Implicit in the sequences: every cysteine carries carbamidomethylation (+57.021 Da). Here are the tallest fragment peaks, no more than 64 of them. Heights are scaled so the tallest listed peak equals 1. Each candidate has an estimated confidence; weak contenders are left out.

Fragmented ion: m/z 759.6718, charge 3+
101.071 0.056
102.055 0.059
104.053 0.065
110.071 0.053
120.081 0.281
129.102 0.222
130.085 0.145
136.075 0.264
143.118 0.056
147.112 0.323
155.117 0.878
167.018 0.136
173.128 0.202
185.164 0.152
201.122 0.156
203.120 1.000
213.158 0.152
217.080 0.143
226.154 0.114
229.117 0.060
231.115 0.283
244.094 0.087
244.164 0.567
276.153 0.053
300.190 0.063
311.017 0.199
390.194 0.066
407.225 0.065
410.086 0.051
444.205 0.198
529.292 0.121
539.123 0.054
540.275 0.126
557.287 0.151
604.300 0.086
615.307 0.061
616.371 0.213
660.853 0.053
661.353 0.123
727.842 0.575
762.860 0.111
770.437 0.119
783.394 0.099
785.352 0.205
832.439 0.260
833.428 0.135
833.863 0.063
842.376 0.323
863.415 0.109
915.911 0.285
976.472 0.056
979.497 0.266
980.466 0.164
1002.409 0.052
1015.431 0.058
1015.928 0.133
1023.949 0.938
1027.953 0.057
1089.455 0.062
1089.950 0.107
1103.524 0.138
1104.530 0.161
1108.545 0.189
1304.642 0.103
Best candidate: VMSEFNN(deam)NFRQQMENYPK
Assignment confidence: more likely than not
Other possibilities: VMSEFNNNFRQQMEN(deam)YPK [less likely]
Localization is not certain.
Protein: CD63 antigen (CD63, P08962)
Protein positions: 111-128
Labelled peaks under the best match: 101.07 Q immonium | 102.06 E immonium | 104.05 M immonium | 120.08 F immonium | 129.10 y1-H2O | 130.09 y1-NH3 | 136.08 Y immonium | 147.11 y1 | 203.12 a2 | 217.08 SE internal | 226.15 y2-H2O | 231.12 b2 | 244.16 y2 | 407.23 y3 | 727.84 y11++ | 785.35 y12++ | 833.86 y13-NH3++ | 842.38 y13++ | 915.91 y14++ | 1015.43 y16-NH3++ | 1015.93 y16-NH3++ isotope | 1023.95 y16++

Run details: The origin of the sample is Homo sapiens. Sample conditions: material: colorectal tissue, microdissected cells (FFPE); clinical group: adenoma. The proteins had been digested by trypsin. Fragmentation | HCD.